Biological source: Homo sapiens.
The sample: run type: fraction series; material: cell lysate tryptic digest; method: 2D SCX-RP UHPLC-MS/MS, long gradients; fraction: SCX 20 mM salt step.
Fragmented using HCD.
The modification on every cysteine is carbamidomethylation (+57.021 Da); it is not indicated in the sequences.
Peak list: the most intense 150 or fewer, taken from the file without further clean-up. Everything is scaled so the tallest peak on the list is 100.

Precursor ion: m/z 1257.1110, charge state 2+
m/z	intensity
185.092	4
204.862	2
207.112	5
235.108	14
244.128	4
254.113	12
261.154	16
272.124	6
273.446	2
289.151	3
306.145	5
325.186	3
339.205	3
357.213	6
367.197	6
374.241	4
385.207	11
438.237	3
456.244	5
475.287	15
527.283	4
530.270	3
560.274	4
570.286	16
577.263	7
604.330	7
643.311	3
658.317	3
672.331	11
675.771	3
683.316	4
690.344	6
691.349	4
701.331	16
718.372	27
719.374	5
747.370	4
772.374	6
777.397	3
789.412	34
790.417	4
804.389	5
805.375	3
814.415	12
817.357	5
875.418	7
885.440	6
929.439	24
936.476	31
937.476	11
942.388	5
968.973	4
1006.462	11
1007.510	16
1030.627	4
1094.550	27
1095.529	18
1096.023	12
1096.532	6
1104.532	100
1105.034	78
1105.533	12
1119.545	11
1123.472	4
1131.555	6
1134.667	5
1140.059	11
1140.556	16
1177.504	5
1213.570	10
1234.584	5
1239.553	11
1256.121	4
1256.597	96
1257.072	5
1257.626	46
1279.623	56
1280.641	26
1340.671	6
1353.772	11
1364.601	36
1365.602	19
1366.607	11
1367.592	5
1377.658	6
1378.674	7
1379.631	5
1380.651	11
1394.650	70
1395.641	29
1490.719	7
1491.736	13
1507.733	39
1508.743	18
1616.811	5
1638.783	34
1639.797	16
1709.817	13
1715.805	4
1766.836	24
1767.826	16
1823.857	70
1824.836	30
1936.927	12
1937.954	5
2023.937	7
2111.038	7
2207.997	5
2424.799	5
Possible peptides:
1) AYAPSSLGGAMIDGQSAFANETLNK - high, 99%
PTMs: none; Theoretical neutral mass: 2512.1904 Da; Precursor error: +6.8 ppm; Bonds covered: 21 of 24; Source protein: YTH domain-containing family protein 2 (YTHDF2, Q9Y5A9); Residues: 154-178; Organism: Homo sapiens; Order not shown by the fragments: A1-Y2, G14-Q15, N24-K25
Interpreted peaks: 1104.532 -> y22^2 | 1105.034 -> y22^2 iso1 | 1823.857 -> y18 | 1394.650 -> y13 | 1279.623 -> y12 | 1507.733 -> y14 | 789.412 -> y7 | 1638.783 -> y15 | 936.476 -> y8 | 1395.641 -> y13 iso1 | 718.372 -> y6 | 1094.550 -> y10 | 1766.836 -> y17 | 1095.529 -> y22-H2O^2 | 1508.743 -> y14 iso1 | 1140.556 -> y23^2 iso1 | 1639.797 -> y15 iso1 | 261.154 -> y2 | 1007.510 -> y9 | 1767.826 -> y17 iso1 | 475.287 -> y4 | 235.108 -> b2 | 1709.817 -> y16 | 1936.927 -> y19 | 1096.023 -> y22-H2O^2 iso1 | 254.113 -> int. PSS-H2O | 1105.533 -> y22^2 iso2 | 937.476 -> y8 iso1 | 1140.059 -> y23^2 | 672.331 -> b7-H2O | 1006.462 -> b11 | 385.207 -> int. PSSL | 1119.545 -> b12 | 1490.719 -> y14-NH3 | 875.418 -> b10 | 2023.937 -> y20 | 604.330 -> y5 | 2111.038 -> y21 | 577.263 -> b6 | 690.344 -> b7 | 272.124 -> int. PSS | 772.374 -> y7-NH3 | 1131.555 -> y23-NH3^2 | 357.213 -> y3-NH3 | 1096.532 -> y22-H2O^2 iso2 | 207.112 -> a2 | 1234.584 -> b13 | 719.374 -> a8 | 306.145 -> b3 | 804.389 -> b9 | 968.973 -> y19^2 | 374.241 -> y3 | 185.092 -> int. PS | 790.417 -> y7 iso1 | 244.128 -> y2-NH3 | 691.349 -> b7 iso1 | 747.370 -> b8